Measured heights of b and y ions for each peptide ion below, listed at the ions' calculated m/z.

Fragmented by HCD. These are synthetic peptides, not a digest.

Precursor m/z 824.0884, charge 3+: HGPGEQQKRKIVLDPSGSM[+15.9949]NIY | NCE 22
[182.081, 38] y1, [195.088, 115] b2, [295.165, 38] y2, [573.810, 19] b10(2+), [679.886, 38] b12(2+), [734.322, 19] b7, [736.428, 96] b13(2+), [793.942, 999] b14(2+)
[884.382, 288] y8, [885.984, 38] b16(2+), [914.495, 38] b17(2+), [958.011, 38] b18(2+), [1031.529, 134] b19(2+), [1088.550, 173] b20(2+), [1138.589, 96] y20(2+), [1145.092, 19] b21(2+)
[1167.099, 58] y21(2+)

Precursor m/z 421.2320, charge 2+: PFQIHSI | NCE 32
[110.071, 809] imm. H, [132.102, 589] y1, [219.134, 370] y2, [245.128, 340] b2, [312.169, 380] b5(2+), [355.685, 240] b6(2+), [356.193, 999] y3, [373.187, 649] b3
[469.277, 190] y4, [486.271, 260] b4, [597.336, 300] y5, [744.404, 659] y6

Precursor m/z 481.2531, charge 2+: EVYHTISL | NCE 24
[132.102, 470] y1, [219.134, 999] y2, [229.118, 60] b2, [372.190, 10] b6(2+), [415.706, 30] b7(2+), [529.241, 40] b4, [570.325, 30] y5, [630.288, 100] b5
[733.388, 200] y6, [743.372, 210] b6, [830.404, 210] b7, [832.456, 20] y7

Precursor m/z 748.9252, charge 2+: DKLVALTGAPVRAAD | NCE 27
[244.129, 320] b2, [357.213, 420] b3, [432.220, 60] y4, [456.282, 549] b4, [527.319, 340] b5, [611.369, 60] b12(2+), [628.341, 549] y6, [640.403, 410] b6
[646.888, 80] b13(2+), [682.406, 250] b14(2+), [691.412, 160] y14(2+), [699.378, 190] y7, [741.451, 330] b7, [756.400, 919] y8, [798.472, 70] b8, [857.448, 979] y9
[869.509, 200] b9, [970.532, 609] y10, [1041.569, 999] y11, [1065.630, 20] b11, [1140.637, 480] y12, [1253.721, 200] y13

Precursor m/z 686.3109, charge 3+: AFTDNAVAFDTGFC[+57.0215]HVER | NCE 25
[175.119, 40] y1, [219.113, 270] b2, [304.162, 40] y2, [320.160, 60] b3, [403.230, 30] y3, [435.187, 40] b4, [452.708, 40] y7(2+), [503.232, 150] y8(2+)
[540.289, 60] y4, [549.230, 20] b5, [560.746, 90] y9(2+), [620.267, 60] b6, [634.280, 250] y10(2+), [669.798, 719] y11(2+), [700.320, 80] y5, [719.336, 659] b7
[754.851, 250] y13(2+), [811.873, 240] y14(2+), [847.388, 40] y6, [869.386, 310] y15(2+), [904.409, 110] y7, [919.910, 999] y16(2+), [993.444, 20] y17(2+), [1005.457, 100] y8
[1120.484, 100] y9, [1267.552, 110] y10, [1338.590, 170] y11, [1437.658, 30] y12

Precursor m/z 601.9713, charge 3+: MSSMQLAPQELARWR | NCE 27
[175.119, 10] y1, [219.080, 200] b2, [306.112, 90] b3, [528.291, 310] y8(2+), [563.809, 649] y9(2+), [565.211, 30] b5, [620.352, 789] y10(2+), [678.295, 10] b6
[684.381, 879] y11(2+), [749.901, 410] y12(2+), [793.417, 999] y13(2+), [836.933, 969] y14(2+)